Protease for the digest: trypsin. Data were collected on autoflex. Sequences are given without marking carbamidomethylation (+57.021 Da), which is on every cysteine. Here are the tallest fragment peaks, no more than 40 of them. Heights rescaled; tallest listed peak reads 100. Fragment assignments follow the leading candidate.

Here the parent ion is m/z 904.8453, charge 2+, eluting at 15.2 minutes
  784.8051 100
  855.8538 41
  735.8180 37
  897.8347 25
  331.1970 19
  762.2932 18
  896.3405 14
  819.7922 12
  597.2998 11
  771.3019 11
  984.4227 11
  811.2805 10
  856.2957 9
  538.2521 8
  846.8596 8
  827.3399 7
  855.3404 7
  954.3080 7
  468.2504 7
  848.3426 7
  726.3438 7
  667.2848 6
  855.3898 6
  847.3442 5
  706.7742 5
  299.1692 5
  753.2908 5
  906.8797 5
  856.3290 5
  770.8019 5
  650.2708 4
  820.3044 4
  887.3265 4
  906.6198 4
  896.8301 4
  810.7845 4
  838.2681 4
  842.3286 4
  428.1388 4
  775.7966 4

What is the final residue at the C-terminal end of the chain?
Lysine, i.e. K.

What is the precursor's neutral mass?
The neutral mass is 1807.676 Da, from (m/z − 1.00728) × 2.

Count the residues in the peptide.
Length: 15 residues.

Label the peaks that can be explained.
331.1970: y3, 468.2504: y4, 597.2998: y5, 726.3438: y6, 855.3898: y7, 984.4227: y8, 819.7922: y13 2+, 299.1692: b3, 954.3080: b8, 706.7742: y12-H3PO4 2+, 770.8019: y13-H3PO4 2+, 810.7845: y13-H2O 2+, 811.2805: y13-NH3 2+, 827.3399: y14-H3PO4 2+, 856.3290: b8-H3PO4, 855.8538: p-H3PO4 2+, 896.3405: p-NH3 2+

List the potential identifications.
GLQDS[Phospho]DEEEEEHPSK
Probability correct: 99%